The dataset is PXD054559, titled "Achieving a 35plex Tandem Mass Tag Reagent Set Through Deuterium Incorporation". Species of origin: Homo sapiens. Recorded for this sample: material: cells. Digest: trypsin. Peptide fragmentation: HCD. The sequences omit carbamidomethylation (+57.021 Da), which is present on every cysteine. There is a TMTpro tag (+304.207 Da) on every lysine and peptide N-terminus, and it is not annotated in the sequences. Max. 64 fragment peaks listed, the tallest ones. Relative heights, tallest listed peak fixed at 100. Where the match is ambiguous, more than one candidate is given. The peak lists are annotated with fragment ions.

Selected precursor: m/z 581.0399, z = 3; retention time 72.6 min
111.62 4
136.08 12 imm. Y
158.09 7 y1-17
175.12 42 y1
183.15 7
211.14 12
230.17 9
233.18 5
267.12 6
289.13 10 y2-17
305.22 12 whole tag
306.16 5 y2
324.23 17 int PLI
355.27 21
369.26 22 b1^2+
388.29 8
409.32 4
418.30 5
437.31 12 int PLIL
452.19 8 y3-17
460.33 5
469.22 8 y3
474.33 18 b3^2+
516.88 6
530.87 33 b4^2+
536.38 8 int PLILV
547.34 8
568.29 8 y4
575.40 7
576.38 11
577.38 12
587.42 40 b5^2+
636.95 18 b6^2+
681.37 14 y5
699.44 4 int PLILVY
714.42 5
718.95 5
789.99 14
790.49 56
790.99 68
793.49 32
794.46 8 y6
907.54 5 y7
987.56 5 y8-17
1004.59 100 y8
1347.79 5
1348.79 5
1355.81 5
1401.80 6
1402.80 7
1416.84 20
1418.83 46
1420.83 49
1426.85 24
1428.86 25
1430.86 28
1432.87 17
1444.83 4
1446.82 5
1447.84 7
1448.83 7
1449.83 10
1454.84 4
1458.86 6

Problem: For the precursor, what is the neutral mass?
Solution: It is 1740.098 Da, since (m/z − 1.00728) × 3 gives that value.

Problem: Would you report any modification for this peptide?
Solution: Negative.

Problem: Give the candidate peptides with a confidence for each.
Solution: KPLILVYMR (99%)

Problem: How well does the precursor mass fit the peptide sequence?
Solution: Calculation gives m/z 581.0400, hence an error of -0.1 ppm.

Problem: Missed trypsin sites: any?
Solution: None were missed.